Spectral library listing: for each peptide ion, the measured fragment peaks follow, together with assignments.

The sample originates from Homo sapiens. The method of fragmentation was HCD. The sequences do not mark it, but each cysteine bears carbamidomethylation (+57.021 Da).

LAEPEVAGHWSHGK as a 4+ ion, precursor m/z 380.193
	110.071 [42] H immonium
	126.091 [18]
	129.102 [29] y1-H2O+
	130.050 [4]
	130.086 [4] y1-NH3+
	143.118 [4] int. VA-CO
	147.112 [10] y1+
	155.081 [5]
	157.133 [42] a2+
	159.091 [4] W immonium
	167.093 [9] int. GH-CO
	171.112 [3] int. VA
	173.092 [23] int. AE-CO
	175.119 [5]
	181.096 [20]
	183.113 [18]
	185.128 [63] b2+
	186.123 [5] y2-H2O+
	195.087 [25] int. GH
	199.107 [20] int. EP-CO
	201.087 [16] int. AE
	201.123 [5]
	204.134 [35] y2+
	209.092 [22] int. EP-H2O
	225.098 [10] int. SH
	227.102 [56] int. EP
	244.165 [10]
	248.114 [5]
	266.125 [23] int. AGH
	288.203 [4]
	293.811 [4] y8+++
	296.150 [5]
	314.171 [30] b3+
	326.169 [7] int. PEV
	338.134 [15]
	341.193 [20] y3+
	357.117 [29]
	357.618 [31]
	367.178 [5] y6-H2O++
	376.185 [56] y6++
	396.195 [13]
	402.199 [27] y11+++
	404.696 [46] y7++
	411.179 [6] int. HWS
	411.224 [16] b4+
	428.225 [33] y4+
	431.211 [15] y8-H2O++
	440.214 [100] y8++
	468.197 [4] int. GHWS
	489.749 [33] y9++
	512.271 [4] a5+
	540.268 [15] b5+
	543.119 [15]
	545.267 [31] y10-H2O++
	554.270 [10] y10++
	584.784 [11]
	596.289 [5] y5-H2O+
	602.799 [4] y11++
	603.296 [10]
	614.304 [60] y5+
	676.289 [4]
	751.349 [13]
	808.390 [18] y7+
	879.425 [18] y8+
Match confidence: 99%